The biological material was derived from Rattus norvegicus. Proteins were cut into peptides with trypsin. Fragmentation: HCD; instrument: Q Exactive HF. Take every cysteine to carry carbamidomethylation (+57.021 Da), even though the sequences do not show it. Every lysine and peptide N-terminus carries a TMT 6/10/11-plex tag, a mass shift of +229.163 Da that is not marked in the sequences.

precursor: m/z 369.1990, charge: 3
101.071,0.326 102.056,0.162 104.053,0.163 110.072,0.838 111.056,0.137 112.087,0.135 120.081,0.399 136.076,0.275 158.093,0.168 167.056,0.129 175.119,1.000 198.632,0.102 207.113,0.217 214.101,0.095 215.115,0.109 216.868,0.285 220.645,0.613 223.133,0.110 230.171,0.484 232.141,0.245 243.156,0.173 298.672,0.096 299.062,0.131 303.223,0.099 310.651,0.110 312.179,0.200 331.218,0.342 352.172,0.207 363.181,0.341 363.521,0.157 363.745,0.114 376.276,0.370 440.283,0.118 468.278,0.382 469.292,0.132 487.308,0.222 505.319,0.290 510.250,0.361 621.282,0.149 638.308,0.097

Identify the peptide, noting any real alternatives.
THQFMGR
Est. probability: 0.99

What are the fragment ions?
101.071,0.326[immonium Q] 102.056,0.162[?] 104.053,0.163[immonium M] 110.072,0.838[immonium H] 111.056,0.137[?] 112.087,0.135[immonium R-NH3] 120.081,0.399[immonium F] 136.076,0.275[?] 158.093,0.168[y1-NH3] 167.056,0.129[?] 175.119,1.000[y1] 198.632,0.102[?] 207.113,0.217[?] 214.101,0.095[?] 215.115,0.109[y2-NH3] 216.868,0.285[?] 220.645,0.613[?] 223.133,0.110[?] 230.171,0.484[whole tag] 232.141,0.245[y2] 243.156,0.173[?] 298.672,0.096[b3++] 299.062,0.131[?] 303.223,0.099[a1] 310.651,0.110[?] 312.179,0.200[?] 331.218,0.342[b1] 352.172,0.207[?] 363.181,0.341[y3] 363.521,0.157[parent-NH3+++] 363.745,0.114[?] 376.276,0.370[?] 440.283,0.118[a2] 468.278,0.382[b2] 469.292,0.132[?] 487.308,0.222[?] 505.319,0.290[?] 510.250,0.361[y4] 621.282,0.149[y5-NH3] 638.308,0.097[y5]